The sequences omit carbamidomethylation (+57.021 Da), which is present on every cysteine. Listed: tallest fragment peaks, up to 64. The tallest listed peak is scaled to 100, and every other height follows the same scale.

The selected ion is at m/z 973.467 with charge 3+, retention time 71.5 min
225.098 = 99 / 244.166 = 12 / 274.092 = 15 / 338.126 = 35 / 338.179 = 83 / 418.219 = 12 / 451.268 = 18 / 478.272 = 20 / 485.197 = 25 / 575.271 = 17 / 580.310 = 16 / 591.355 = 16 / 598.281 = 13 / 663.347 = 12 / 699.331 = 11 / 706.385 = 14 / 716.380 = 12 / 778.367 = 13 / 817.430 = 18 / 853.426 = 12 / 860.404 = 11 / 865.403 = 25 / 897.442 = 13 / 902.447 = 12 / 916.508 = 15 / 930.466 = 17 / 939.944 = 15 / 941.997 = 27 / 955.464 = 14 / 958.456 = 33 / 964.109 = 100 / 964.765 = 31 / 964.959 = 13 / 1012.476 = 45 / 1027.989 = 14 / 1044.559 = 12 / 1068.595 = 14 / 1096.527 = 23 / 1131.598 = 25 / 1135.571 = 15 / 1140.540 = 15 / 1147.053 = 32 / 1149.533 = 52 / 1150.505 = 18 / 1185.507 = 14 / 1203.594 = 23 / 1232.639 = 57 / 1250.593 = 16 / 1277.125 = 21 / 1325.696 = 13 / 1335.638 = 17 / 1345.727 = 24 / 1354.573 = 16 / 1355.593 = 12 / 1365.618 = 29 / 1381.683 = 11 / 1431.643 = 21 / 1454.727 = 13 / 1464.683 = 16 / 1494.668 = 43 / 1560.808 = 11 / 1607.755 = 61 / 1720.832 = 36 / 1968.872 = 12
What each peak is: no ion series assigned
Sequence: none found

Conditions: The sample comes from Homo sapiens. The proteins underwent trypsin digestion. For these measurements the instrument was Q Exactive HF and fragmentation was done by HCD.